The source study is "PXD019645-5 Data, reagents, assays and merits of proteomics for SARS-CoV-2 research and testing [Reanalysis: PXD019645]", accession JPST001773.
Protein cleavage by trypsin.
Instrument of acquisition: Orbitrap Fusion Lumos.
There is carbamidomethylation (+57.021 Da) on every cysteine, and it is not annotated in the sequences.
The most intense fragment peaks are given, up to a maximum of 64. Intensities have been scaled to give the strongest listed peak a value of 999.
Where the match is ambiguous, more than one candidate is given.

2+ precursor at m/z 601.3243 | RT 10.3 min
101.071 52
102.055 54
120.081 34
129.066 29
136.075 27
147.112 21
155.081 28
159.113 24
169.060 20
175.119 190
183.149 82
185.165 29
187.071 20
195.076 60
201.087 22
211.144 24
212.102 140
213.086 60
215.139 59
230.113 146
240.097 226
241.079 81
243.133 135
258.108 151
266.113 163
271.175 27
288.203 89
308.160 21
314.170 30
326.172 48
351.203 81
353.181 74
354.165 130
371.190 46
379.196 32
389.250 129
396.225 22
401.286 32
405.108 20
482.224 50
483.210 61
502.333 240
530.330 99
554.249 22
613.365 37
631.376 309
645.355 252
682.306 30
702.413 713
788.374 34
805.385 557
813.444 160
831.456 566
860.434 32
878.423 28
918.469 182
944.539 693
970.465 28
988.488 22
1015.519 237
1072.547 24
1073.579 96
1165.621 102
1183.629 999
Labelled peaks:
175.119,y1
288.203,y2
389.250,y3
502.333,y4
631.376,y5
702.413,y6
831.456,y7
944.539,y8
1073.579,y9
258.108,b2
371.190,b3
271.175,y2-NH3
613.365,y5-H2O
813.444,y7-H2O
240.097,b2-H2O
241.079,b2-NH3
353.181,b3-H2O
354.165,b3-NH3
482.224,b4-H2O
483.210,b4-NH3
554.249,b5-NH3
682.306,b6-H2O
101.071,a1
230.113,a2
201.087,internal EA
215.139,internal LT
243.133,internal EL
314.170,internal LEA
102.055,imm(E)
Proposed sequence: QELEAELTLR
Est. probability: 0.99
Modified residues: none; Share of listed intensity explained: 56%; Bonds covered: 9 of 9; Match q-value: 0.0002